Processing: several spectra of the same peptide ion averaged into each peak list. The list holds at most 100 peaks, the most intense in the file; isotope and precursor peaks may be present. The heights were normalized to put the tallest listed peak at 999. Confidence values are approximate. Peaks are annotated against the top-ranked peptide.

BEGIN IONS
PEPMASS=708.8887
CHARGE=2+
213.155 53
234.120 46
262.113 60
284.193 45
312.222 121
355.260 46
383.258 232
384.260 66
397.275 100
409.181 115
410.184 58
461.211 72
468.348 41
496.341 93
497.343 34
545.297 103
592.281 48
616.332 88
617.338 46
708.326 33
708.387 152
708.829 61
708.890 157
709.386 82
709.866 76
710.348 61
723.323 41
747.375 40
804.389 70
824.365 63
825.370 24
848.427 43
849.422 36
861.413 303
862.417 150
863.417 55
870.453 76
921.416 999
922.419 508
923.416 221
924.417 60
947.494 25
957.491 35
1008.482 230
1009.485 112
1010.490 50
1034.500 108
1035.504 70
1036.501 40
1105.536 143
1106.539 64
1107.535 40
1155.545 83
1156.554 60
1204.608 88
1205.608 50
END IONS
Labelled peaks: 592.281 (y5), 723.323 (y6 +M), 824.365 (y7 +T), 921.416 (y8 +P), 461.211 (y8^2+), 1034.500 (y9 +L), 1105.536 (y10 +A), 1204.608 (y11 +V), 213.155 (b2 +IV), 312.222 (b3 +V), 383.258 (b4 +A), 496.341 (b5 +L), 355.260 (a4), 468.348 (a5), 708.890 (precursor^2+), 284.193 (int(VAL)), 384.260 (b4 iso1), 497.343 (b5 iso1), 709.386 (precursor^2+ iso1), 825.370 (y7 iso1), 922.419 (y8 iso1), 923.416 (y8 iso2), 924.417 (y8 iso3), 1035.504 (y9 iso1), 1036.501 (y9 iso2), 1106.539 (y10 iso1), 1107.535 (y10 iso2), 1205.608 (y11 iso1)
Putative peptide: IVVALPTMVASC[+57.0215]R
Certainty: secure
Explained intensity: 60%
Cleavages seen: 7 of 12

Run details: Derived from Zea mays. Precursors were fragmented using CID.